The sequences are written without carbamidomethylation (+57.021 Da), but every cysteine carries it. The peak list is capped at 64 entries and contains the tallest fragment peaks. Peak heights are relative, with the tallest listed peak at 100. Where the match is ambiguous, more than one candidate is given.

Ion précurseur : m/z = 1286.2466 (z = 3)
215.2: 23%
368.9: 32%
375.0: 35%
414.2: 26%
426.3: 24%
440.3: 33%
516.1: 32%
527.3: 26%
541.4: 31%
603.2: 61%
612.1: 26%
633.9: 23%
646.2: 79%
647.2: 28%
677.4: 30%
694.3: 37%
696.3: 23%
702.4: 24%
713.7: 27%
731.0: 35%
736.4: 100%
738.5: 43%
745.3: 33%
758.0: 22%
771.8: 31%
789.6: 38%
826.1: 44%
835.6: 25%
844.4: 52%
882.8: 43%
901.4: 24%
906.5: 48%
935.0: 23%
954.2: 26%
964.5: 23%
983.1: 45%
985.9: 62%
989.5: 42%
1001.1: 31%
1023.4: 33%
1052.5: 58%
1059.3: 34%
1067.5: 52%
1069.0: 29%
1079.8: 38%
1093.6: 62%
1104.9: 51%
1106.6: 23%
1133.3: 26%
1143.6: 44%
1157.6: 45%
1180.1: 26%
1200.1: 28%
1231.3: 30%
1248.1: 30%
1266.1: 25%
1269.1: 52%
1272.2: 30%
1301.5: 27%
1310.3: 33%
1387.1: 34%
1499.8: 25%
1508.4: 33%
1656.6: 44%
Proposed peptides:
1. GLTGTDPEAIEGDSTFEGDVEN(deam)ETTPEGGVDPNHRGR (confidence 0.75)
2. anything else (confidence 0.25)
Peak assignments: y2-NH3 = 215.2 | y6++ = 368.9 | y7++ = 426.3 | b6-H2O = 527.3 | y19+++ = 694.3 | y13++ = 696.3 | y6 = 736.4 | y18++ = 983.1 | y20++ = 1069.0 | y31+++ = 1104.9 | y21++ = 1133.3 | y24++ = 1301.5 | y26++ = 1387.1 | y28++ = 1508.4 | y31++ = 1656.6

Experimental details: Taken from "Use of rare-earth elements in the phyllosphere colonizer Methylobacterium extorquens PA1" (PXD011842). Source organism: Methylorubrum extorquens PA1. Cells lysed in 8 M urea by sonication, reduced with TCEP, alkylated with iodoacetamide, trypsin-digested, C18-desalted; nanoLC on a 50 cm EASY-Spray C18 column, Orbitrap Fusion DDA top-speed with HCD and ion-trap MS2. Protease for the digest: trypsin. The spectra come from Orbitrap Fusion, and fragmentation was by HCD. Expect fragment mass errors of up to 0.5 m/z.